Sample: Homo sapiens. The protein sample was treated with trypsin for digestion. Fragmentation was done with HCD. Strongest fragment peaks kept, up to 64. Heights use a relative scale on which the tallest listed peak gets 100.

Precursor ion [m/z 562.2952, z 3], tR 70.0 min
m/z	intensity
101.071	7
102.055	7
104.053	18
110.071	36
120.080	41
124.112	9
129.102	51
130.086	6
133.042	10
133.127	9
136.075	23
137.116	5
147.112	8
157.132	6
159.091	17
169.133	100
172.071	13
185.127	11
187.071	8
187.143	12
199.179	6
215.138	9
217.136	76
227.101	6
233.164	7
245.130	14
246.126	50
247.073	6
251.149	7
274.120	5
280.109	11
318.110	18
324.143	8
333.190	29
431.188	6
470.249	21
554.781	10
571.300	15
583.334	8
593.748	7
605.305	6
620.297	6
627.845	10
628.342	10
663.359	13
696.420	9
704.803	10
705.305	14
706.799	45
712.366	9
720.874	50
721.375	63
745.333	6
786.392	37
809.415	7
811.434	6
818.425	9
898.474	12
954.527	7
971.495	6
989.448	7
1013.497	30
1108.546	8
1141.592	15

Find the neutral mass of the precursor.
1683.864 Da. Working: subtract the proton mass 1.00728 from the m/z, then multiply by 3.

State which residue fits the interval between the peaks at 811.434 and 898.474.
They sit 87.040 apart, and that matches serine (S) (residue mass 87.032).

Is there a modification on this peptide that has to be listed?
No reportable modification.

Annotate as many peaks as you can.
147.11 is y1 | 333.19 is y2 | 470.25 is y3 | 583.33 is y4 | 696.42 is y5 | 811.43 is y6 | 898.47 is y7 | 1013.50 is y8 | 1141.59 is y9 | 571.30 is y9^2 | 627.85 is y10^2 | 663.36 is y11^2 | 720.87 is y12^2 | 786.39 is y13^2 | 245.13 is b2 | 431.19 is b4 | 989.45 is b9 | 129.10 is y1-H2O | 130.09 is y1-NH3 | 712.37 is y12-NH3^2 | 217.14 is a2 | 157.13 is internal-AL-CO | 185.13 is internal-AL | 187.07 is internal-DA | 247.07 is internal-MD | 251.15 is internal-LH | 318.11 is internal-MDA | 324.14 is internal-HW | 104.05 is Imm-M | 110.07 is Imm-H | 159.09 is Imm-W | 628.34 is y10^2 M+1 | 721.38 is y12^2 M+1

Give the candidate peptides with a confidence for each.
LMDALKDSDLLHWK (near certain)

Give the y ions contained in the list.
y1, y2, y3, y4, y5, y6, y7, y8, y9, y10, y11, y12 and y13.